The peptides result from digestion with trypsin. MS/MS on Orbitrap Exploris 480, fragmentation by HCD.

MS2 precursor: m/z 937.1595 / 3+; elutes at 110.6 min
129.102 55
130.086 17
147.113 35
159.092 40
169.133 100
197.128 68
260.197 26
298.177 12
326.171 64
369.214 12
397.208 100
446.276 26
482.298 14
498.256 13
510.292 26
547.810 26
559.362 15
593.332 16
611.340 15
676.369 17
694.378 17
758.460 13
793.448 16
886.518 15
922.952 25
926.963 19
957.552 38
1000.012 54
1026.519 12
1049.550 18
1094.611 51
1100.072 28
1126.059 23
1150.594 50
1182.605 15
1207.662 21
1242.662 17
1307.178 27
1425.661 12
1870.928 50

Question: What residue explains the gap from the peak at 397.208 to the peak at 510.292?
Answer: Subtraction gives 113.084, which matches the residue mass of leucine or isoleucine (L/I) (113.084).

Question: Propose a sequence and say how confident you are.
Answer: PVEALTTVKPYC[+57.0215]NEIHAQAQLWLK
P(correct): 99%

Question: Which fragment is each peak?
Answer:
- 147.113: y1
- 260.197: y2
- 446.276: y3
- 559.362: y4
- 758.460: y6
- 886.518: y7
- 957.552: y8
- 1094.611: y9
- 547.810: y9²⁺
- 1870.928: y15
- 1000.012: y16²⁺
- 1049.550: y17²⁺
- 1100.072: y18²⁺
- 1150.594: y19²⁺
- 1242.662: y21²⁺
- 1307.178: y22²⁺
- 197.128: b2
- 326.171: b3
- 397.208: b4
- 510.292: b5
- 611.340: b6
- 926.963: b16²⁺
- 1026.519: b18²⁺
- 1126.059: b20²⁺
- 1182.605: b21²⁺
- 129.102: y1-H2O
- 130.086: y1-NH3
- 593.332: b6-H2O
- 694.378: b7-H2O
- 793.448: b8-H2O
- 169.133: a2
- 298.177: a3
- 369.214: a4
- 482.298: a5
- 159.092: Imm-W